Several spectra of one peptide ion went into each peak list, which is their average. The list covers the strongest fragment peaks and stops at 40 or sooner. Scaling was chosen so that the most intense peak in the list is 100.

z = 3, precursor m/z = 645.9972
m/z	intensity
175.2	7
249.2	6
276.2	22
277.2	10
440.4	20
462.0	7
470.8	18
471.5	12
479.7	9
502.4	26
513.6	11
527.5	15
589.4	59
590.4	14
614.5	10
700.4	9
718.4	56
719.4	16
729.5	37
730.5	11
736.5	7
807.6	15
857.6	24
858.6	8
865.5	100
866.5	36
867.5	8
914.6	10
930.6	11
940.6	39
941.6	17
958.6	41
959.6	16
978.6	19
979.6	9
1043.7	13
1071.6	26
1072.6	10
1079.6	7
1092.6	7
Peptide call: RGLLSSDQTLFESPETR
Assignment confidence: 99%
Could also be: none close
Mods: none
Chemical formula: C82H134N24O30
Theoretical neutral mass: 1934.9698 Da
Backbone bonds with an ion: 12 of 16
Matched peaks:
175.2  y_1
276.2  y_2
440.4  b_4
470.8  b_9-H2O²⁺
479.7  b_9²⁺
502.4  y_4
527.5  b_5
589.4  y_5
590.4  y_5+i
614.5  b_6
700.4  y_6-H2O
718.4  y_6
719.4  y_6+i
729.5  b_7
730.5  b_7+i
857.6  b_8
858.6  b_8+i
865.5  y_7
866.5  y_7+i
940.6  b_9-H2O
941.6  b_9-H2O+i
958.6  b_9
959.6  b_9+i
978.6  y_8
979.6  y_8+i
1071.6  b_10
1072.6  b_10+i
1079.6  y_9

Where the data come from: Sample source (organism): Zea mays. Acquired with HCD fragmentation. Fragment tolerance: 0.5 m/z.